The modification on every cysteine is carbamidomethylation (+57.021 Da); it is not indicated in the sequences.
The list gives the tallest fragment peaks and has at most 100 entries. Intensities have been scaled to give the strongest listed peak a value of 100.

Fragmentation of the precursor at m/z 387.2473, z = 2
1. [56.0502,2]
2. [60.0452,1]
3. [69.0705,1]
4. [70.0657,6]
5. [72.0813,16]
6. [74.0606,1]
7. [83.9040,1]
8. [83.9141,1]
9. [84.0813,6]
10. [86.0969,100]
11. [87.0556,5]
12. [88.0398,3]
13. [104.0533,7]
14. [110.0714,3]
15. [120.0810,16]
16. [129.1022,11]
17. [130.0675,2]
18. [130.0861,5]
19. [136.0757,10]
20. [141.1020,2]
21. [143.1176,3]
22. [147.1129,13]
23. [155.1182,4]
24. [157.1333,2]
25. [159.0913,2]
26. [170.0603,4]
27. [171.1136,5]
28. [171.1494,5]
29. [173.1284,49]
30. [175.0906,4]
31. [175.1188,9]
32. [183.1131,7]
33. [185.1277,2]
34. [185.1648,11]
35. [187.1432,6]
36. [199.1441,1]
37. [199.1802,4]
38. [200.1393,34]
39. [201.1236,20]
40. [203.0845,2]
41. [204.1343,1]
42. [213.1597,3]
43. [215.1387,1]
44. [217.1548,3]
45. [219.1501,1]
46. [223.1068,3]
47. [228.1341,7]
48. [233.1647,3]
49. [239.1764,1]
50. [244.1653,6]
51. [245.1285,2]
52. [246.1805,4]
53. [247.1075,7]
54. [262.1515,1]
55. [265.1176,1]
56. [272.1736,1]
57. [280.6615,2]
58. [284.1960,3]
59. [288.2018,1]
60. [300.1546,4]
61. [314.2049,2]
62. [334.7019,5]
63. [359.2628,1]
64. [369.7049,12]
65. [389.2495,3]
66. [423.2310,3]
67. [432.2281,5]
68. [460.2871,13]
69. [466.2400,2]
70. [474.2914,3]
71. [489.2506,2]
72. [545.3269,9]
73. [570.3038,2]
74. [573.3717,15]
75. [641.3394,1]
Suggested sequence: SLLATLR 98%
Precursor error: -0.8 ppm; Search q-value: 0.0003; Source protein: Translation elongation factor EFTs/EF1B dimerisation domain-containing protein (PSYICH_LOCUS3567, A0A9P0CK33); Location: 45-51; Measured neutral mass: 772.480 Da; Order not fixed by the main ion series: S1-L2
Marked peaks:
- 175.1188: y1
- 288.2018: y2
- 389.2495: y3
- 460.2871: y4
- 573.3717: y5
- 201.1236: b2
- 314.2049: b3
- 183.1131: b2-H2O
- 60.0452: a1
- 173.1284: a2
- 157.1333: internal-LA-CO
- 185.1277: internal-LA
- 187.1432: internal-TL-CO
- 215.1387: internal-TL
- 74.0606: Imm-T
- 86.0969: Imm-L/I

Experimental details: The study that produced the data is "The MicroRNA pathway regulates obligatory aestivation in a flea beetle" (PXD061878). The sample analysed here came from Psylliodes chrysocephalus. Whole bodies of four females pooled, urea/thiourea extraction, chloroform/methanol precipitation, trypsin digestion in RapiGest, C18 StageTip cleanup; nano-LC reversed phase on Q Exactive HF, data-dependent top-10 HCD, label-free quantification in MaxQuant. The sample: material: whole body, adult females (pool of 4). Digested with trypsin. Precursors were fragmented using HCD.